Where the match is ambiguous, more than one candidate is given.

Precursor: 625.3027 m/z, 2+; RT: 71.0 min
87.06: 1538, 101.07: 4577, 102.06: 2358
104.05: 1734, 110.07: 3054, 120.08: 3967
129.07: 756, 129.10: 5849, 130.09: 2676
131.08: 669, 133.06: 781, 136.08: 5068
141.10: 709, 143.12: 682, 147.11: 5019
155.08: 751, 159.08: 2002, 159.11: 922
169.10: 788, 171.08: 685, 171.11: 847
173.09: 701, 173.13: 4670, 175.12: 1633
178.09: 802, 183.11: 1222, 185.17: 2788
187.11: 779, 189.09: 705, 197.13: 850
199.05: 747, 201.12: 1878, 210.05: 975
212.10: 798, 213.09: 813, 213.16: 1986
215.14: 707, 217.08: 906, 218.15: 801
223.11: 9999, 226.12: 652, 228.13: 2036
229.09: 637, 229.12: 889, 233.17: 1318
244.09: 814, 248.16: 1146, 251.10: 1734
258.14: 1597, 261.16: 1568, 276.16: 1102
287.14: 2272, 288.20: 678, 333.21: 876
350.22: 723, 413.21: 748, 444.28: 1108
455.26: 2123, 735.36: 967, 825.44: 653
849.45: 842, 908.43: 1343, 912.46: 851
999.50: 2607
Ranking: {"SYSSSYLESVK": "99%"}
Modifications: none
Intensity explained: 34%
Bond coverage: 4 of 10
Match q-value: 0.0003
From protein: THO complex subunit 2 (CELE_T21B10.3, Q22624)
Neutral mass: 1248.591 Da
Residues the ladder does not order: S1-Y2, S5-E8, S9-V10
Fragment annotation: [(102.06, "E immonium"), (129.10, "y1-H2O+"), (130.09, "y1-NH3+"), (136.08, "Y immonium"), (147.11, "y1+"), (223.11, "a2+"), (251.10, "b2+"), (333.21, "y3+"), (825.44, "y7+"), (999.50, "y9+")]

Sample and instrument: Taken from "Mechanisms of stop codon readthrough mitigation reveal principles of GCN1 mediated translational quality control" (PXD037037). Organisms in this study: Caenorhabditis elegans and Homo sapiens. Peptides were produced with trypsin as the protease. Mass spectrometer Q Exactive HF, fragmentation HCD.